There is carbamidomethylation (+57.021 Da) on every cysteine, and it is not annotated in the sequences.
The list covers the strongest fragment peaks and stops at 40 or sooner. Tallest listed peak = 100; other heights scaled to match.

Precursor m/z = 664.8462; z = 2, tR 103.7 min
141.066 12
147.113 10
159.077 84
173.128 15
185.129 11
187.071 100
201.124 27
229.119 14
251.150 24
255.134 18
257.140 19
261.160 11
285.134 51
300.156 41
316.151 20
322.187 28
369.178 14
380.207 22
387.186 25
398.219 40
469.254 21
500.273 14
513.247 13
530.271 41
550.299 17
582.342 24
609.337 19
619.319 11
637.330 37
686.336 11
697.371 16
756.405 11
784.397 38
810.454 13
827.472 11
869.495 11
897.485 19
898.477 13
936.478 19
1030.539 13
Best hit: DALSDLALHFLN
How sure: 0.99
Mods: none
Elemental formula: C60H93N15O19
Calculated mass: 1327.6772 Da
Bond coverage: 7 of 11
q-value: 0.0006
Neutral mass: 1327.678 Da
Cleavage: one end was not made by the enzyme
Fragment matches:
187.071  b(2)
159.077  a(2)
285.134  int HF
530.271  y(4)
300.156  b(3)
398.219  int LHF
322.187  int ALH
201.124  int LS
387.186  b(4)
251.150  int LH
469.254  int ALHF
316.151  int LSD
257.140  int HF-28
936.478  b(9)
697.371  y(6)-17
173.128  int LS-28
229.119  y(2)-17
369.178  b(4)-18
513.247  y(4)-17
810.454  y(7)-17
827.472  y(7)
261.160  int FL
185.129  int AL
686.336  b(7)

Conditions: The sample was sourced from Equus caballus. Digest: trypsin. Precursor fragmentation: HCD.